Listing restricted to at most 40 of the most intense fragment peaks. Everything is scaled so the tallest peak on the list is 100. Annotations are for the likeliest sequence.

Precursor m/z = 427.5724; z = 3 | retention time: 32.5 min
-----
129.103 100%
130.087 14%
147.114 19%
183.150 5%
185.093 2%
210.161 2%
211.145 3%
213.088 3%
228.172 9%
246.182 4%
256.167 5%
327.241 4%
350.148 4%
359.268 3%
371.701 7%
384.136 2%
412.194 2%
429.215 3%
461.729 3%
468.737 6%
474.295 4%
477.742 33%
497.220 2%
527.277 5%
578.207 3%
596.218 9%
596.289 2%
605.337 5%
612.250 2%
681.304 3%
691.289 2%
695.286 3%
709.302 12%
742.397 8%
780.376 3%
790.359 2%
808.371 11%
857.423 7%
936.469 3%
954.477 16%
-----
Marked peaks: 147.114 is y1, 246.182 is y2, 359.268 is y3, 474.295 is y4, 605.337 is y5, 742.397 is y6, 371.701 is y6²⁺, 857.423 is y7, 429.215 is y7²⁺, 954.477 is y8, 477.742 is y8²⁺, 527.277 is y9²⁺, 228.172 is b2, 327.241 is b3, 461.729 is b8²⁺, 129.103 is y1-H2O, 130.087 is y1-NH3, 936.469 is y8-H2O, 468.737 is y8-H2O²⁺, 210.161 is b2-H2O, 211.145 is b2-NH3, 185.093 is internal-PD-CO, 213.088 is internal-PD, 350.148 is internal-PDH, 384.136 is internal-DHM, 497.220 is internal-HMDL, 596.218 is internal-PDHMD, 709.302 is internal-PDHMDL
Peptide matches:
  VKVPDHMDLVK [secure, 99%]
Modified residues: none; Matched intensity: 87%; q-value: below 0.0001; Protein: Sortilin-related receptor (LOC113495973, A0A7E5VR08); Position in protein: 28-38; Measured neutral mass: 1279.695 Da

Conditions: Source species: Trichoplusia ni. Conditions of this sample: strain: High Five cells; material: purified recombinant human UBR4/KCMF1/CALM1 complex with copurified insect proteins; extract: HisTrap affinity and size-exclusion purification. Digestion enzyme: trypsin. For these measurements the instrument was Orbitrap Exploris 480 and fragmentation was done by HCD.